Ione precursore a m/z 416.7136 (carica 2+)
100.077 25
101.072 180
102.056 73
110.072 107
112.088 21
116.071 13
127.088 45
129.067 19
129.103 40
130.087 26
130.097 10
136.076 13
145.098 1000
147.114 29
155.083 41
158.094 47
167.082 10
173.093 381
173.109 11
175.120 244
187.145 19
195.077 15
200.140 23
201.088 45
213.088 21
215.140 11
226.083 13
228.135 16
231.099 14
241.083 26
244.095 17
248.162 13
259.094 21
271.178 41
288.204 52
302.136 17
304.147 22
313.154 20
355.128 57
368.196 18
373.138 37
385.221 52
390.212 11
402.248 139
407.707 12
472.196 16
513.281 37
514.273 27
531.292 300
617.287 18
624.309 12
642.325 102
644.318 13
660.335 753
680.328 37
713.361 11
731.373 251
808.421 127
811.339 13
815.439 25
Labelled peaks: 102.056 -> E immonium, 112.088 -> R-NH3 immonium, 145.098 -> a2, 155.083 -> b2-H2O, 158.094 -> y1-NH3, 173.093 -> b2, 175.120 -> y1, 200.140 -> internal NL-CO, 201.088 -> internal AE, 226.083 -> internal EN-H2O, 228.135 -> internal NL, 231.099 -> internal EE-CO, 241.083 -> internal EE-H2O, 244.095 -> internal EN, 259.094 -> internal EE, 271.178 -> y2-NH3, 288.204 -> y2, 302.136 -> b3, 355.128 -> internal EEN-H2O, 373.138 -> internal EEN, 385.221 -> y3-NH3, 402.248 -> y3, 407.707 -> prec-H2O^2+, 513.281 -> y4-H2O, 531.292 -> y4, 642.325 -> y5-H2O, 660.335 -> y5, 713.361 -> y6-H2O, 731.373 -> y6
Candidates:
1) TAEENLR (confidence 0.99)
Modifications: none
Calculated monoisotopic mass: 831.4086 Da

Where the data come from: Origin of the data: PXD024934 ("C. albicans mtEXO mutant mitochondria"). Sample: Candida albicans. Recorded for this sample: material: isolated mitochondria; extract: FASP trypsin digest. Digestion was done with trypsin. Tandem mass spectra were obtained on LTQ Orbitrap Elite by means of HCD fragmentation.